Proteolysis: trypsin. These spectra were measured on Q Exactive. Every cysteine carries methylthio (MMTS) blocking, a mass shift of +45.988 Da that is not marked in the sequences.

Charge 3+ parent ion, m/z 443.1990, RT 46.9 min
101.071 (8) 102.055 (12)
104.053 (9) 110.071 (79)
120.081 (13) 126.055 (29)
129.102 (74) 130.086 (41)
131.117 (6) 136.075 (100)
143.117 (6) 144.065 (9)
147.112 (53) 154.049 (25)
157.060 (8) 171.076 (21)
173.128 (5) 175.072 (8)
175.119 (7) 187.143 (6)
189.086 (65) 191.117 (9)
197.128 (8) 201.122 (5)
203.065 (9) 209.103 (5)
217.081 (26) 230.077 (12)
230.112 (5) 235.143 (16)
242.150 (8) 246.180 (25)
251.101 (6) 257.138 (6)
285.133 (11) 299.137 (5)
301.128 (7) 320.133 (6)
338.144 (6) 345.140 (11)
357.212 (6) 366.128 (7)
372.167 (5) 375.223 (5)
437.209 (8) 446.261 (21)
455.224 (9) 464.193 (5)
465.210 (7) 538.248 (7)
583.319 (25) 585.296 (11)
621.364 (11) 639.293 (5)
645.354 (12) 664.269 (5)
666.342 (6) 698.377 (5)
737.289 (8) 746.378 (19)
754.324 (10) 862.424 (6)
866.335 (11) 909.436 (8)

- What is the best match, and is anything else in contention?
  SESDYYHAEVK (near certain, 99%)

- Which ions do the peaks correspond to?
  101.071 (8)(n/a) 102.055 (12)(imm E)
104.053 (9)(n/a) 110.071 (79)(imm H)
120.081 (13)(n/a) 126.055 (29)(n/a)
129.102 (74)(y1-H2O) 130.086 (41)(y1-NH3)
131.117 (6)(n/a) 136.075 (100)(imm Y)
143.117 (6)(n/a) 144.065 (9)(n/a)
147.112 (53)(y1) 154.049 (25)(n/a)
157.060 (8)(n/a) 171.076 (21)(n/a)
173.128 (5)(n/a) 175.072 (8)(SD-CO internal)
175.119 (7)(n/a) 187.143 (6)(n/a)
189.086 (65)(a2) 191.117 (9)(n/a)
197.128 (8)(n/a) 201.122 (5)(n/a)
203.065 (9)(SD internal) 209.103 (5)(HA internal)
217.081 (26)(b2) 230.077 (12)(n/a)
230.112 (5)(n/a) 235.143 (16)(n/a)
242.150 (8)(n/a) 246.180 (25)(y2)
251.101 (6)(n/a) 257.138 (6)(n/a)
285.133 (11)(n/a) 299.137 (5)(n/a)
301.128 (7)(YH internal) 320.133 (6)(HAE-H2O internal)
338.144 (6)(HAE internal) 345.140 (11)(n/a)
357.212 (6)(y3-H2O) 366.128 (7)(SDY internal)
372.167 (5)(YHA internal) 375.223 (5)(y3)
437.209 (8)(HAEV internal) 446.261 (21)(y4)
455.224 (9)(y7++) 464.193 (5)(YYH internal)
465.210 (7)(n/a) 538.248 (7)(n/a)
583.319 (25)(y5) 585.296 (11)(n/a)
621.364 (11)(n/a) 639.293 (5)(n/a)
645.354 (12)(n/a) 664.269 (5)(n/a)
666.342 (6)(n/a) 698.377 (5)(n/a)
737.289 (8)(n/a) 746.378 (19)(y6)
754.324 (10)(n/a) 862.424 (6)(n/a)
866.335 (11)(n/a) 909.436 (8)(y7)

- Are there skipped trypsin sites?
  None were missed.

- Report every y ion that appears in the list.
  y1, y2, y3, y4, y5, y6 and y7.

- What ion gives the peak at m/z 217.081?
  That's b2 at m/z 217.081, in other words the first 2 residues (SE), charge 1+.

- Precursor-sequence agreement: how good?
  The theoretical value, m/z 443.1982, yields a relative error of +1.8 ppm.